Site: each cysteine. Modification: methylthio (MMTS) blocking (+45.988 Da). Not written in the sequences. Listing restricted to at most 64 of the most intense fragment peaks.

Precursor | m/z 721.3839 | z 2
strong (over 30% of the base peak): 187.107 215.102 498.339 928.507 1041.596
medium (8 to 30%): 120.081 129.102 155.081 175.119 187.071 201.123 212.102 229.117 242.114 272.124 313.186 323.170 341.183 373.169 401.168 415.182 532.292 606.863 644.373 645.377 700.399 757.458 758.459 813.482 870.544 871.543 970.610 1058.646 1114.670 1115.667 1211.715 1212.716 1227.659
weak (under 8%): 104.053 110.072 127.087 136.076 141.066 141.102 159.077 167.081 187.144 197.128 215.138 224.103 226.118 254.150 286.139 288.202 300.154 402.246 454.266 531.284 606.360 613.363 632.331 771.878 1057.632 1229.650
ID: DVGEIDLSDPILR
Confidence in the match: probable
Elemental formula: C62H104N16O23 | Intensity explained: 55% | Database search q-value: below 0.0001 | Protein: Dilute domain-containing protein YPR089W (YPR089W, O13585) | Taxon: Saccharomyces cerevisiae | Neutral mass: 1440.753 Da | Order taken from the database: D1-V2, P10-I11
Assignments: 159.077: internal GE-CO, 175.119: y1, 187.071: internal GE, 187.107: a2, 201.123: internal LS, 215.102: b2, 229.117: internal ID, 272.124: b3, 286.139: internal VGE, 288.202: y2, 300.154: internal GEI, 373.169: a4, 401.168: b4, 415.182: internal GEID, 498.339: y4, 613.363: y5, 700.399: y6, 813.482: y7, 928.507: y8, 1041.596: y9, 1227.659: y11

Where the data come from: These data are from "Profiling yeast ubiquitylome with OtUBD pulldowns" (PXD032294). The sample comes from Saccharomyces cerevisiae. Sample conditions: material: whole cell lysate, affinity pulldown eluate; medium: YPD; time: mid-exponential phase. Digested with trypsin. What were the spectra measured on? Q Exactive.